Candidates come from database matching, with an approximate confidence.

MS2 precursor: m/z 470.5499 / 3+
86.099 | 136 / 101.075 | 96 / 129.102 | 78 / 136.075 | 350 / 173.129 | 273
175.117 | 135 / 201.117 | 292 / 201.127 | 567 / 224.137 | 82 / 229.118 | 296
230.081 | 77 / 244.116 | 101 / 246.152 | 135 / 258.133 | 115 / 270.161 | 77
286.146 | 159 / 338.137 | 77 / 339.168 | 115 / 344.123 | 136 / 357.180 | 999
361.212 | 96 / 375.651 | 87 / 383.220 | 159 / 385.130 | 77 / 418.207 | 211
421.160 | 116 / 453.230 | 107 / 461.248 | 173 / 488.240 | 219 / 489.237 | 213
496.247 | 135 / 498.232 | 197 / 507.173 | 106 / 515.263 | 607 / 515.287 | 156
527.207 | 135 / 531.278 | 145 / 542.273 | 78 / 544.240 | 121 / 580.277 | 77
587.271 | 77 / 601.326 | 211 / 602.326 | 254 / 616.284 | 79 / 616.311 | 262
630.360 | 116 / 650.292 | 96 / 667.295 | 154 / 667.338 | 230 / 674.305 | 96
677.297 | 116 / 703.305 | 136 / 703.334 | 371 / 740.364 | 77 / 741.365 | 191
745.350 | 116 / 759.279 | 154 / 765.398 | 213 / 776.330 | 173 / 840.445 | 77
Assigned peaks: y1 at 175.117 | y3 at 418.207 | y4 at 515.263 | y4++ at 258.133 | y5 at 616.311 | y6 at 703.334 | b2 at 201.127 | b5 at 544.240 | y2-H2O at 286.146 | y4-NH3 at 498.232 | b5-NH3 at 527.207 | b7-H2O at 776.330 | a2 at 173.129 | DNN internal at 344.123 | L/I immonium at 86.099 | Y immonium at 136.075
Sequence: SLDNNYSTPNER
Posterior probability: 0.99
Mods: none; Calculated mass: 1408.6219 Da; Precursor error: +4.2 ppm; Source protein: Catenin delta-1 (CTNND1, O60716); Protein positions: 899-910; Taxon: Homo sapiens; Observed mass: 1408.628 Da; Order not shown by the fragments: S1-L2, D3-N5, N10-E11

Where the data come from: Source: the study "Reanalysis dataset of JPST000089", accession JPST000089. In terms of species, the sample is from Homo sapiens. Peptides were identified with three search engines combined by a search-engine-independent score at 1% false discovery rate. Runs appear to be repeated analyses of one cell line without experimental groups. Recorded for this sample: strain: TIG-120; material: dermal fibroblast cells. The protease used was trypsin. Mass spectrometer used: TripleTOF 5600.